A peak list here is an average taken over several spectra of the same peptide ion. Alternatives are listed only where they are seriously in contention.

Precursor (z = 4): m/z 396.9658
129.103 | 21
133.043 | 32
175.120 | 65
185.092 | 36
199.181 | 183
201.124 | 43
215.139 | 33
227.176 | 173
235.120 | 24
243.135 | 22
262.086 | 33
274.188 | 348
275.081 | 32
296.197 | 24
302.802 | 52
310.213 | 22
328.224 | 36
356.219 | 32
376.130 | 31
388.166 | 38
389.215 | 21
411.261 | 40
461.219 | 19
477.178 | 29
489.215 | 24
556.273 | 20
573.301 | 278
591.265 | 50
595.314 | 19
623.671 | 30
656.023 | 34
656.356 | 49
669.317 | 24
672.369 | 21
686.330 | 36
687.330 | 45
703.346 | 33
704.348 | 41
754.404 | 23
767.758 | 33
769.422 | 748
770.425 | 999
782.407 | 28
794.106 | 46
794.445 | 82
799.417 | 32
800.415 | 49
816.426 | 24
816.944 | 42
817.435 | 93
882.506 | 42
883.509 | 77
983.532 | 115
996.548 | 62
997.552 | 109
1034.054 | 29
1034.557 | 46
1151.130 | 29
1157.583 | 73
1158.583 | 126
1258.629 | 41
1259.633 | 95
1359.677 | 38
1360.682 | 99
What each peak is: [(175.120, "y1"), (274.188, "y2"), (389.215, "y3"), (573.301, "y5"), (672.369, "y6"), (769.422, "y7"), (882.506, "y8"), (996.548, "y9"), (227.176, "b2"), (328.224, "b3"), (703.346, "b6"), (816.426, "b7"), (556.273, "y5-NH3"), (310.213, "b3-H2O"), (411.261, "b4-H2O"), (199.181, "a2"), (185.092, "internal PS"), (215.139, "internal LT"), (262.086, "internal TC(+57.02)"), (275.081, "internal C(+57.02)N"), (376.130, "internal TC(+57.02)N"), (388.166, "internal C(+57.02)NI"), (477.178, "internal TTC(+57.02)N"), (489.215, "internal TC(+57.02)NI"), (595.314, "internal PVPSDV"), (133.043, "imm. C(cam)")]
Match: LLTTC(+57.02)NIPVPSDVR
P(correct): 0.99
PTMs: carbamidomethylation on C5; Chemical formula: C68H117N19O22S; Share of listed intensity explained: 46%; Order not fixed by the main ion series: T4-C5, P10-S11

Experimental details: The sample material stems from Escherichia coli. Fragmentation was done with HCD.